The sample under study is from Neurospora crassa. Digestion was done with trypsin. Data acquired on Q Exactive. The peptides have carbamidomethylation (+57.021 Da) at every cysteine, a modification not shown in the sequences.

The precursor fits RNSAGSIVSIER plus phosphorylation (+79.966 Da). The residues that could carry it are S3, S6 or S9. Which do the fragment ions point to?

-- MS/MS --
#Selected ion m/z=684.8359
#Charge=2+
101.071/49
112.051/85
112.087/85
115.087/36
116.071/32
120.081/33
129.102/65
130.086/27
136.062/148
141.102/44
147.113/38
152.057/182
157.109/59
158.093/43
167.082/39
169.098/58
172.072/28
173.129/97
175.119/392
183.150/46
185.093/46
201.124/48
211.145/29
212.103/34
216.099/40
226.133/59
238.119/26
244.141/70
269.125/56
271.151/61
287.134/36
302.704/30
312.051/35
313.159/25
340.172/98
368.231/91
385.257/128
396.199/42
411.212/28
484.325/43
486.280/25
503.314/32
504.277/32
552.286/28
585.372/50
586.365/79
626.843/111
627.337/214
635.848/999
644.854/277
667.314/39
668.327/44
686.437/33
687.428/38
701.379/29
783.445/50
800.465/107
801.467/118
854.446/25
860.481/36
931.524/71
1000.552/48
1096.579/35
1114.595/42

RNS[Phospho]AGSIVSIER, with S3 as the site. Putting the modification on S3 matches y8 at 860.481 and y9 at 931.524; putting it on S6 does not. ion(s): y4 at 504.277, y8 at 860.481 and y9 at 931.524 | fits: S3 | does not fit: S9.

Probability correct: 0.99
Explained peaks:
mz,ion
112.09,R-17 immonium
157.11,y1-18
158.09,y1-17
175.12,y1
216.10,internal AGS
271.15,b2
287.13,y2-17
340.17,b3-98
411.21,b4-98
504.28,y4
635.85,parent-98(2+)
854.45,b9-98
860.48,y8
931.52,y9
1096.58,b11-98
1114.60,y11-98